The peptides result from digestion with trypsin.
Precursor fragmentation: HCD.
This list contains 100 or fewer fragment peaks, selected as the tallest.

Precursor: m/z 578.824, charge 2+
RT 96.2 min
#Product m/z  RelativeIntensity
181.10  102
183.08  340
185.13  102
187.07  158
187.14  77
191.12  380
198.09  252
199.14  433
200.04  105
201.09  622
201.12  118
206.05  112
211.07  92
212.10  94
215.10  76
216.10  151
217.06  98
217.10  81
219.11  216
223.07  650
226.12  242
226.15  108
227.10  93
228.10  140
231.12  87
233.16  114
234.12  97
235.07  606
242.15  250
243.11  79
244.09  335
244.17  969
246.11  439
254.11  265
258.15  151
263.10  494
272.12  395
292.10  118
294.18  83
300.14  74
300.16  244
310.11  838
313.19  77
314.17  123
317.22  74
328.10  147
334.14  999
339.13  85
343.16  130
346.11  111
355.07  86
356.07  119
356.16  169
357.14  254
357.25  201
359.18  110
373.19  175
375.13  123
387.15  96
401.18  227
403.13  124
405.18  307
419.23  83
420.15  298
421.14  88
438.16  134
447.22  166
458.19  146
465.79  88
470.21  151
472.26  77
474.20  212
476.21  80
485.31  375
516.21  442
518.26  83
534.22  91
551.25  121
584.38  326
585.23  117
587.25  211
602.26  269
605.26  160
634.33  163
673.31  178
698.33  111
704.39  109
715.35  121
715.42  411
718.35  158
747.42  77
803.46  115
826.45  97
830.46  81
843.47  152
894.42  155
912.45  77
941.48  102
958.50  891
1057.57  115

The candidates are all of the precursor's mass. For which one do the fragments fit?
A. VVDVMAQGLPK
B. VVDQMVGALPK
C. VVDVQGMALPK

(B)
The b and y ion matches total 7 for A, 10 for B and 7 for C.

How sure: secure
Interpreted peaks: b(2) = 199.14; y(2)-H2O = 226.15; y(2) = 244.17; b(3) = 314.17; y(3) = 357.25; y(5) = 485.31; y(6) = 584.38; y(7) = 715.42; y(8)-NH3 = 826.45; y(8) = 843.47; y(9)-NH3 = 941.48; y(9) = 958.50; y(10) = 1057.57
Looks chimeric with: EAAFDALQSM(+15.99)G (2+, m/z 578.25): b(2) = 201.09; y(2) = 223.07; b(3) = 272.12; y(3) = 310.11; y(4) = 438.16; b(5) = 534.22; y(5) = 551.25; b(6) = 605.26; b(7) = 718.35